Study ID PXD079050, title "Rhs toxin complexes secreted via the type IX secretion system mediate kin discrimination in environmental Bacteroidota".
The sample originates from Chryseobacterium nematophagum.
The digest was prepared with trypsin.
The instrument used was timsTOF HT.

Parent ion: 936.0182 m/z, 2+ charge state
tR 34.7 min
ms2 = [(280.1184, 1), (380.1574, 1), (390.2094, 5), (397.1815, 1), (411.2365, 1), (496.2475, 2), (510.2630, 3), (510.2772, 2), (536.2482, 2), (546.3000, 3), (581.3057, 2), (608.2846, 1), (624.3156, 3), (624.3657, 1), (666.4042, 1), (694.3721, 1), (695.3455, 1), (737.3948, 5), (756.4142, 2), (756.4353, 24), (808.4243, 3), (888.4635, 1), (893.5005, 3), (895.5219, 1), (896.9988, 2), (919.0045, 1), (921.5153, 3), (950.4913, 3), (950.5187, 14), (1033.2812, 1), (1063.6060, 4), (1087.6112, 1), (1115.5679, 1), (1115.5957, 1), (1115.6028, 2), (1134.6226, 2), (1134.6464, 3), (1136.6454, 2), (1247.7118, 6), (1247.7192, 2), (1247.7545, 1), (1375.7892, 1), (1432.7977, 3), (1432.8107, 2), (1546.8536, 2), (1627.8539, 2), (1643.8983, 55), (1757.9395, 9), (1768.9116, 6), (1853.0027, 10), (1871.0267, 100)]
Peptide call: INPNGGAIAIGHPLGVSGAR
Chance of being right: 99%
Modifications: none | Theoretical neutral mass: 1870.0173 Da | Error: +2.4 ppm | Explained intensity: 80% | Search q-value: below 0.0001 | From protein: Beta-ketoadipyl-CoA thiolase (pcaF, A0A3M7LEH3) | Residues: 346-365 | Precursor neutral mass: 1870.022 Da
Explained peaks: y4 = 390.2094; y6 = 546.3000; y8 = 756.4353; y9 = 893.5005; y10 = 950.5187; y11 = 1063.6060; y12 = 1134.6464; y13 = 1247.7192; y13^2 = 624.3657; y15 = 1375.7892; y16 = 1432.7977; y17 = 1546.8536; y18 = 1643.8983; y19 = 1757.9395; b5 = 496.2475; b7 = 624.3156; b8 = 737.3948; b9 = 808.4243; b10 = 921.5153; b12 = 1115.5957; b6-17 = 536.2482; precursor = 1871.0267; int(PNGGA) = 397.1815